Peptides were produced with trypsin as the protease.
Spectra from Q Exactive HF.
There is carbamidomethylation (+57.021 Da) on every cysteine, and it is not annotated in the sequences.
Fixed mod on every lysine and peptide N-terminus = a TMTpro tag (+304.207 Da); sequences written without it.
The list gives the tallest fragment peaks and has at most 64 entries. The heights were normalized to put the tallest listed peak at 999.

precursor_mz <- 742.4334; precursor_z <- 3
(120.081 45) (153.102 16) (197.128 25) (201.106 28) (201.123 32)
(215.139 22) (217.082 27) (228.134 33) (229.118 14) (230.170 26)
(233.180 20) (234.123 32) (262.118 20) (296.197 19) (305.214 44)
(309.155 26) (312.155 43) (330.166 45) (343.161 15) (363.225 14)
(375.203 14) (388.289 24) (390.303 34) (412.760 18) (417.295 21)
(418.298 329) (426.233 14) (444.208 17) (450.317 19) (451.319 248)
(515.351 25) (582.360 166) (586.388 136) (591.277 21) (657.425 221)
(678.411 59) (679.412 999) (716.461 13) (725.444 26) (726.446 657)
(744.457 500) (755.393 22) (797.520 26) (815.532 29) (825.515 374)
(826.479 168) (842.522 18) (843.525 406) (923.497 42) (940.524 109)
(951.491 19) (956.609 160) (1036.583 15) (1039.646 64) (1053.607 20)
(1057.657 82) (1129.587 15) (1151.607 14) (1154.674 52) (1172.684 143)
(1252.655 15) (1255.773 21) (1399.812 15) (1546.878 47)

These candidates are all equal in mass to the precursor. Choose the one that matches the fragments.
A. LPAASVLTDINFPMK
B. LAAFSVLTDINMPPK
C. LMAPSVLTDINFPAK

A fits best. Matching the b and y ions to the spectrum gives 17 for A, 2 for B and 2 for C.

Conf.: 99%
Interpreted peaks: F immonium 120.081 | int(LT-H2O) 197.128 | int(DI-CO) 201.123 | int(LT) 215.139 | int(TD) 217.082 | int(IN) 228.134 | int(DI) 229.118 | int(NF-CO) 234.123 | int(NF) 262.118 | whole tag 305.214 | int(LTD-H2O) 312.155 | int(LTD) 330.166 | int(DIN) 343.161 | int(INF) 375.203 | a1 390.303 | b1 418.298 | int(PAASV) 426.233 | int(TDIN) 444.208 | y1 451.319 | b2 515.351 | y2 582.360 | b3 586.388 | b4 657.425 | y3 679.412 | a5 716.461 | b5-H2O 726.446 | b5 744.457 | a6 815.532 | b6-H2O 825.515 | y4 826.479 | b6 843.525 | y5-NH3 923.497 | y5 940.524 | b7 956.609 | y6-NH3 1036.583 | b8-H2O 1039.646 | y6 1053.607 | b8 1057.657 | y7-NH3 1151.607 | b9-H2O 1154.674 | b9 1172.684 | y8-NH3 1252.655 | b11 1399.812 | b12 1546.878